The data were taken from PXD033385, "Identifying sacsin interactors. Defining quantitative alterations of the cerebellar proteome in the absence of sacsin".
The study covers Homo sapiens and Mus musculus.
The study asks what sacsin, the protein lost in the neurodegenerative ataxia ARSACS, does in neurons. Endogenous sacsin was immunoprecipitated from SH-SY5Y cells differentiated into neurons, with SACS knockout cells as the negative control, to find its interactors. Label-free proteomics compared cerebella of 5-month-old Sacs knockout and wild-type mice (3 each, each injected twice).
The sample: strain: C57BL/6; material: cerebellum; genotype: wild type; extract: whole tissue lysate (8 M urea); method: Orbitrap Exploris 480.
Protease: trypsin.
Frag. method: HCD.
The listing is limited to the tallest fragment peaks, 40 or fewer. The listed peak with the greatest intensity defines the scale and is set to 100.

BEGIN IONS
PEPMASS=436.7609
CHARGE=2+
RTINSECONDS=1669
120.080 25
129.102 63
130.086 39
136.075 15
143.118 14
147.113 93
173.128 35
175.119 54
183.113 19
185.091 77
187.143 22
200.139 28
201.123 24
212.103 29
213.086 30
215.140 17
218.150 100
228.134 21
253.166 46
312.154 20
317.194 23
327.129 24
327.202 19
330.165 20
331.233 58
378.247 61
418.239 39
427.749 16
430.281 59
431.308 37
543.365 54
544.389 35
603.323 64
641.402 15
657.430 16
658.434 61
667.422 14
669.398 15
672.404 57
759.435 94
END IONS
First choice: LSEIIAAR 90%
Molecular formula: C38H69N11O12; Share of listed intensity explained: 30%; Species: Mus musculus; Precursor neutral mass: 871.507 Da; Residues the ladder does not order: none
Ion assignments: 173.13 (a2); 175.12 (y1); 183.11 (b2-18); 201.12 (b2); 312.15 (b3-18); 317.19 (y3); 330.17 (b3); 430.28 (y4); 543.37 (y5); 672.40 (y6); 759.44 (y7)